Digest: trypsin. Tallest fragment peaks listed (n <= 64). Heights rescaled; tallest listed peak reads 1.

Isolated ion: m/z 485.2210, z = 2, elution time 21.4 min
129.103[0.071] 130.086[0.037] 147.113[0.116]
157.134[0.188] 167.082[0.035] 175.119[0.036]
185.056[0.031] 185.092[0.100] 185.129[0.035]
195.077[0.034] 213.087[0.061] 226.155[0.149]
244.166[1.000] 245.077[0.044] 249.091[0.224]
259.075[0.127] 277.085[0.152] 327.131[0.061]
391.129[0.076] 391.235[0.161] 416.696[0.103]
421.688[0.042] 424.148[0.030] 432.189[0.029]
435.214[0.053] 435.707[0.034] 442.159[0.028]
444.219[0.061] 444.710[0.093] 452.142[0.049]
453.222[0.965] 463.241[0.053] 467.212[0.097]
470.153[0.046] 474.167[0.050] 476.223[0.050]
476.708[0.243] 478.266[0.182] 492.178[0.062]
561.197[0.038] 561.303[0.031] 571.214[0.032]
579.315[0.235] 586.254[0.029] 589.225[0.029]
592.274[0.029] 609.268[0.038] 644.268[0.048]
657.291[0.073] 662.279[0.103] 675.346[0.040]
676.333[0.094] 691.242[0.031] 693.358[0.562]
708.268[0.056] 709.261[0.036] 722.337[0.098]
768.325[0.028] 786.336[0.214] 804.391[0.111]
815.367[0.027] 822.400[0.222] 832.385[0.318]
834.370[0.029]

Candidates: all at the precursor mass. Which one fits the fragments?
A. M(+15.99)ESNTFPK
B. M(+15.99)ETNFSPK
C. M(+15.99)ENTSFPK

Option C: M(+15.99)ENTSFPK.

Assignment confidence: 0.99
Fragment assignments:
- 147.11: y1 +K
- 244.17: y2 +P
- 391.24: y3 +F
- 478.27: y4 +S
- 579.32: y5 +T
- 693.36: y6 +N
- 822.40: y7 +E
- 277.09: b2 +M(+15.99)E
- 391.13: b3 +N
- 492.18: b4 +T
- 129.10: y1-H2O
- 130.09: y1-NH3
- 226.16: y2-H2O
- 561.30: y5-H2O
- 675.35: y6-H2O
- 676.33: y6-NH3
- 804.39: y7-H2O
- 213.09: b2-CH4SO
- 259.08: b2-H2O
- 327.13: b3-CH4SO
- 474.17: b4-H2O
- 561.20: b5-H2O
- 662.28: b6-CH4SO
- 708.27: b6-H2O
- 249.09: a2
- 453.22: parent-CH4SO(2+)
- 476.71: parent-NH3(2+)